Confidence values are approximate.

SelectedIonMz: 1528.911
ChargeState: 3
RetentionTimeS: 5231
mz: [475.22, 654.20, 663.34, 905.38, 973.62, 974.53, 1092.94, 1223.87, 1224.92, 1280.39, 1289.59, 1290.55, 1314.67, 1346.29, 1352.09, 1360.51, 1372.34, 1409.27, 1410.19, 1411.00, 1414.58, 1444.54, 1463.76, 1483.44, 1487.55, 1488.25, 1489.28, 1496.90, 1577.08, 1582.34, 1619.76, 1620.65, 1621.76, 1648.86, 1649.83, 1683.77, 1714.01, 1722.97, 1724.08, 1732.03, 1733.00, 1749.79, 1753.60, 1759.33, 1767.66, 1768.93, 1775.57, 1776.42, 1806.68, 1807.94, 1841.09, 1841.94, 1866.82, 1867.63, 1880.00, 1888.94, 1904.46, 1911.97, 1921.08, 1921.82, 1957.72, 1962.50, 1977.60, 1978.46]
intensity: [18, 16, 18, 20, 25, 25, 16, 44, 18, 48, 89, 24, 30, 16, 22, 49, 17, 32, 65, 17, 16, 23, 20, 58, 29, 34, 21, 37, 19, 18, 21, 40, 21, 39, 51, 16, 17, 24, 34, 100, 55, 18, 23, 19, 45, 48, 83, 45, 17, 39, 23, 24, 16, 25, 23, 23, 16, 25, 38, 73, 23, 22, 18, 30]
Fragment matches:
  475.22 y4
  663.34 y6
  973.62 y8
  1289.59 y11
  1620.65 y14
  1767.66 y15
  1866.82 y16
  1496.90 y25^2+
  1732.03 y29^2+
  1775.57 y30^2+
  1841.09 y31^2+
  1921.08 y32^2+
  905.38 b8
  1753.60 b15
  1223.87 b21^2+
  1280.39 b22^2+
  1483.44 b25^2+
  1648.86 b28^2+
  1806.68 b31^2+
  1582.34 b27-H2O^2+
  1487.55 y13-H2O or y25-H2O^2+
  1977.60 b17 or y33^2+
  1290.55 y11 M+1
  1621.76 y14 M+1
First choice: (pyro)-QSGSEC(cam)IC(cam)MSPEEDC(cam)SHHSEDLC(cam)VFDTDSNDYFTSPAC(cam)K (prob. 90%)
PTMs: cyclisation to pyroglutamate on the N-terminus, carbamidomethylation on C6, carbamidomethylation on C8, carbamidomethylation on C15, carbamidomethylation on C23 and carbamidomethylation on C38
Elemental formula: C185H270N50O75S6
Bonds covered: 15 of 38
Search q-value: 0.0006
From protein: Complement component C6 (C6, P13671)
Residues: 779-817
Measured neutral mass: 4583.711 Da

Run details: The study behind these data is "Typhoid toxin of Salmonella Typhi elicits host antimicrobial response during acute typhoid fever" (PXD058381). The sample was taken from Homo sapiens. Recorded for this sample: material: blood plasma, immunodepleted of 14 abundant proteins. Proteins were cut into peptides with trypsin. Instrument: LTQ Orbitrap Elite (fragmentation by CID). The fragment scans are low resolution (about ±0.5 m/z).